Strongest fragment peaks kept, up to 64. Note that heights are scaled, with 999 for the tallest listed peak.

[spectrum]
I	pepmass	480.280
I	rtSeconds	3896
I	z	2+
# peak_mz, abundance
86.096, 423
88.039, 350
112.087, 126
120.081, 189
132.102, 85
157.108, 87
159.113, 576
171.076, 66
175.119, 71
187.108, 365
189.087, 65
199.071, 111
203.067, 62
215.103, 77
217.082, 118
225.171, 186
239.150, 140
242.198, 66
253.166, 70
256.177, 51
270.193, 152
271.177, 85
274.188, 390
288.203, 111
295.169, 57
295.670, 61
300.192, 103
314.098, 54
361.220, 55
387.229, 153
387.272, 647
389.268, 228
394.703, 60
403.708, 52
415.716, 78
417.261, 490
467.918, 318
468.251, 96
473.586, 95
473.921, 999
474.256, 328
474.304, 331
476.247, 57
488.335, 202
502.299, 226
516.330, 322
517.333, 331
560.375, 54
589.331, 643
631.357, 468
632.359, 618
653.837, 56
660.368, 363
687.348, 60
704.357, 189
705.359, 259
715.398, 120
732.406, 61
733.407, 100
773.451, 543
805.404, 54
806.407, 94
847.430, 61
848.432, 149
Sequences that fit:
1. SVLADVRSL (prob. 95%)
Theoretical neutral mass: 958.5447 Da | Intensity explained: 31% | Backbone bonds with an ion: 5 of 8 | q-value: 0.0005 | Protein: Formin-like protein 1 (FMNL1, O95466) | Stretches of unproven order: S1-V2, V6-S8
Fragment assignments:
mz,ion
86.096,L/I immonium
88.039,D immonium
112.087,R-NH3 immonium
132.102,y1
159.113,a2
187.108,b2
295.169,y5²⁺
300.192,b3
387.229,y7²⁺
474.304,y4
589.331,y5
660.368,y6
773.451,y7
Apparently also in the isolation window: RLFVDTDSDVRL, charge 3, m/z 479.26; its peaks: b2 270.193, y2 288.203, y3 387.272, b3 417.261, y4 502.299, b4 516.330, b5 631.357, y6 704.357, b6 732.406, y7 805.404, b7 847.430

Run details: The origin of the sample is Homo sapiens. Conditions of this sample: run type: fraction series; strain: SK-N-MC expressing HLA-A*02:01; material: cells; health: Ewing sarcoma; treatment: interferon gamma; dose: 100 IU/mL; time: 24 h; extract: HLA class I peptides (bb7.2 immunoprecipitation); fraction: 3. Measurement was carried out with no protease digestion. The measurements used Orbitrap Fusion as the mass spectrometer and HCD for fragmentation.